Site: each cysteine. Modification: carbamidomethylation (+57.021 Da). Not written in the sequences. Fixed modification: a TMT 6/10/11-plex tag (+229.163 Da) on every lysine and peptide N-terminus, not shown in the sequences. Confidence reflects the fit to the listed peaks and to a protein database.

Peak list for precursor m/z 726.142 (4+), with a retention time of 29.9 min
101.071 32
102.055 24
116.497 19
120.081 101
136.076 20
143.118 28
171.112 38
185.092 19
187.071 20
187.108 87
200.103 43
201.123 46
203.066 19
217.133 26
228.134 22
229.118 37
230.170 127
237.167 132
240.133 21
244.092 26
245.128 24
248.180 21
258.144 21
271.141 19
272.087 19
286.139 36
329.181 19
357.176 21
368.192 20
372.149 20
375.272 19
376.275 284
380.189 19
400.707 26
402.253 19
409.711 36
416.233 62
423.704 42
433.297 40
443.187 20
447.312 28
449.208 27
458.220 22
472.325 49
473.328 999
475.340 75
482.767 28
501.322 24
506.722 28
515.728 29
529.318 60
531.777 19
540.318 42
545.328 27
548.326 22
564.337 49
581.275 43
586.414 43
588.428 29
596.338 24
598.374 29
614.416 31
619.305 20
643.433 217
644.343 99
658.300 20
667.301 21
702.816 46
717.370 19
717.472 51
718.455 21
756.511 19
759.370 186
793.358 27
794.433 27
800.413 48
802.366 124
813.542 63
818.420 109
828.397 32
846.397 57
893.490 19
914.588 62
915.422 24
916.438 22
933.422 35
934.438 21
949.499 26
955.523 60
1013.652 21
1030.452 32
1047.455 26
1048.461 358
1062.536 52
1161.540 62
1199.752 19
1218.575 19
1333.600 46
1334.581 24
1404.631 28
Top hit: ADLDDSSDLGDAQAVSVVTGLGLPK, probability 99%
Modifications: only the fixed ones | Formula: C119[13C]8H211N29[15N]2O45 | Monoisotopic mass: 2900.5384 Da | Share of listed intensity explained: 65% | Protein's organism: Qipengyuania flava | Residues whose order the peaks leave open: A1-D2, S7-D8, Q13-V15, S16-V17
Interpreted peaks:
| m/z | ion |
|---|---|
| 376.275 | y1 |
| 473.328 | y2 |
| 237.167 | y2++ |
| 586.414 | y3 |
| 643.433 | y4 |
| 756.511 | y5 |
| 813.542 | y6 |
| 914.588 | y7 |
| 1013.652 | y8 |
| 1199.752 | y10 |
| 416.233 | b2 |
| 529.318 | b3 |
| 644.343 | b4 |
| 759.370 | b5 |
| 846.397 | b6 |
| 1048.461 | b8 |
| 1161.540 | b9 |
| 1218.575 | b10 |
| 1333.600 | b11 |
| 1404.631 | b12 |
| 828.397 | b6-H2O |
| 915.422 | b7-H2O |
| 1030.452 | b8-H2O |
| 501.322 | a3 |
| 143.118 | int LG-CO |
| 171.112 | int LG |
| 187.071 | int DA |
| 187.108 | int VS |
| 200.103 | int AQ |
| 201.123 | int VT |
| 203.066 | int DS |
| 228.134 | int GLG |
| 229.118 | int DL |
| 240.133 | int AVS-H2O |
| 244.092 | int GDA |
| 258.144 | int AVS |
| 271.141 | int AQA |
| 286.139 | int DLG |
| 329.181 | int TGLG |
| 357.176 | int LGDA |
| 372.149 | int GDAQ |
| 101.071 | immonium Q |
| 230.170 | whole tag |
Apparently also in the isolation window: ATPVELDFEQVELVK (3+, m/z 725.75): b2 402.253, y2 475.340, y3 588.428, b4 598.374, y4 717.472, b7 955.523

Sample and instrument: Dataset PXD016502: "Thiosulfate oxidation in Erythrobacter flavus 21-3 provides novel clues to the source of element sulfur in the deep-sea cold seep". The sample was obtained from Qipengyuania flava. Experimental condition: strain: 21-3; genome: CP032228; material: cells; genotype: wild type; medium: 2216E marine broth in artificial seawater. Proteolysis was carried out with trypsin. Instrument and fragmentation method: Q Exactive Plus, HCD.